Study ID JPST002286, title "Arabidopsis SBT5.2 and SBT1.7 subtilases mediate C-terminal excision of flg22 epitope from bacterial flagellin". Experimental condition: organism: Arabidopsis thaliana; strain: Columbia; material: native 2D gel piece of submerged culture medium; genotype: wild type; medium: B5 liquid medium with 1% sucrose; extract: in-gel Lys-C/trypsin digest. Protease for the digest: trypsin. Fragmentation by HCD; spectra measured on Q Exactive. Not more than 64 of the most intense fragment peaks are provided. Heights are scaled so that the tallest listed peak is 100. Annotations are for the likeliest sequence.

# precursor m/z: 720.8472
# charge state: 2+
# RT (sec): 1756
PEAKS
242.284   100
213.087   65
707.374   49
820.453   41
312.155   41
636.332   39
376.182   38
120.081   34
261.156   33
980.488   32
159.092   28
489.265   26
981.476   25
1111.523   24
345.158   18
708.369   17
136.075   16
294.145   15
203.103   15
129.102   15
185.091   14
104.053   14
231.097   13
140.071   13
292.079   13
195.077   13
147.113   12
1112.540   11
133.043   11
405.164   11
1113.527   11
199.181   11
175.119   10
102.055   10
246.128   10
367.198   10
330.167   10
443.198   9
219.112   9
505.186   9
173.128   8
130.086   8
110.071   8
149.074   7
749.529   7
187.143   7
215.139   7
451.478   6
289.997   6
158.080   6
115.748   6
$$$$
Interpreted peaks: y1 +K (147.113), y3 +GG (261.156), y4 +D (376.182), y5 +I (489.265), y6 +F (636.332), y7 +A (707.374), y8 +L (820.453), y9 +C[+57.0215] (980.488), y10 +M (1111.523), b2 +ET (231.097), b3 +V (330.167), y1-H2O (129.102), y1-NH3 (130.086), b2-H2O (213.087), b3-H2O (312.155), b4-H2O (443.198), a1 (102.055), a2 (203.103), int. AF (219.112), int. MC[+57.0215] (292.079), int. C[+57.0215]LA (345.158), int. MC[+57.0215]L (405.164), imm(M) (104.053), imm(F) (120.081), imm(C(cam)) (133.043)
Call: ETVMC[+57.0215]LAFIDGGK [high]
Mods: carbamidomethylation on C5
Molecular formula: C62H101N15O20S2
Calculated mass: 1439.6789 Da
Bond coverage: 10 of 12
Precursor neutral mass: 1439.680 Da